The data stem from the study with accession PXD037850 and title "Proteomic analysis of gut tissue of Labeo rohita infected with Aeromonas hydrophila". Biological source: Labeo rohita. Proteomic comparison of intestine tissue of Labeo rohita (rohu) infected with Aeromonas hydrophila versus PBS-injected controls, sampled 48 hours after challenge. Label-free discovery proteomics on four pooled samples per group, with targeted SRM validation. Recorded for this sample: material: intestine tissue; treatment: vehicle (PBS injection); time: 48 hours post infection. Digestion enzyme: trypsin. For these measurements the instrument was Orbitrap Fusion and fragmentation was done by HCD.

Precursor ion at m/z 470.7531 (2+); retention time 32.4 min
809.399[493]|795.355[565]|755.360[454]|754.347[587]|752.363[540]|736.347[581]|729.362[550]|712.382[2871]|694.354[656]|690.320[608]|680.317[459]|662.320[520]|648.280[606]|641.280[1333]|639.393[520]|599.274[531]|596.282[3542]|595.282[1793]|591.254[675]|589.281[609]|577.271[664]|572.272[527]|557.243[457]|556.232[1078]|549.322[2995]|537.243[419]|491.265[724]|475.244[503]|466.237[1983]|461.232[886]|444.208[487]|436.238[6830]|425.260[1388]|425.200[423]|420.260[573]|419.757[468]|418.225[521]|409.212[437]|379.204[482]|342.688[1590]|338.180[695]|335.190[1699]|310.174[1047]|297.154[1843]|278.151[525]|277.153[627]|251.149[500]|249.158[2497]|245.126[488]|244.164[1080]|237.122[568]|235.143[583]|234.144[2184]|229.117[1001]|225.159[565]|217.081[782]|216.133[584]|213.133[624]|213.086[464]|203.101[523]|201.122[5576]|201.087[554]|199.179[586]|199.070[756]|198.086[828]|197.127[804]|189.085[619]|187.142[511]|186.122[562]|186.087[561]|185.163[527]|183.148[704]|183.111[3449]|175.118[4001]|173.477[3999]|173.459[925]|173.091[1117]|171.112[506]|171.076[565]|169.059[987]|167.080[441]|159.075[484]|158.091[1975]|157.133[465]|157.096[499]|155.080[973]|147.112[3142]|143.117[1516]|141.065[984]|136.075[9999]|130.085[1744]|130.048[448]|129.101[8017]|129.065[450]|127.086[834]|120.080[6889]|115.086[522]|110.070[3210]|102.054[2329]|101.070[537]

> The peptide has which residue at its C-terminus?
Lysine, i.e. K.

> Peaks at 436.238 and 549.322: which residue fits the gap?
Observed difference: 113.084. Matching residue: leucine or isoleucine (L/I). Residue mass: 113.084.

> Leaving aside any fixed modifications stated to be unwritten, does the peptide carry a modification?
No.

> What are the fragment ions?
* 102.054 = a1
* 129.101 = y1-H2O
* 130.085 = y1-NH3
* 136.075 = Y immonium
* 147.112 = y1
* 201.122 = a2
* 216.133 = y2-H2O
* 229.117 = b2
* 234.144 = y2
* 335.190 = y3
* 418.225 = y4-H2O
* 436.238 = y4
* 549.322 = y5
* 712.382 = y6

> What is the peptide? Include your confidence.
EVYITTSK (confident)

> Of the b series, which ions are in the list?
b2.

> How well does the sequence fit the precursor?
Theoretical m/z = 470.7529, thus error = +0.4 ppm.

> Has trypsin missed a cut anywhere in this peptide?
There are none.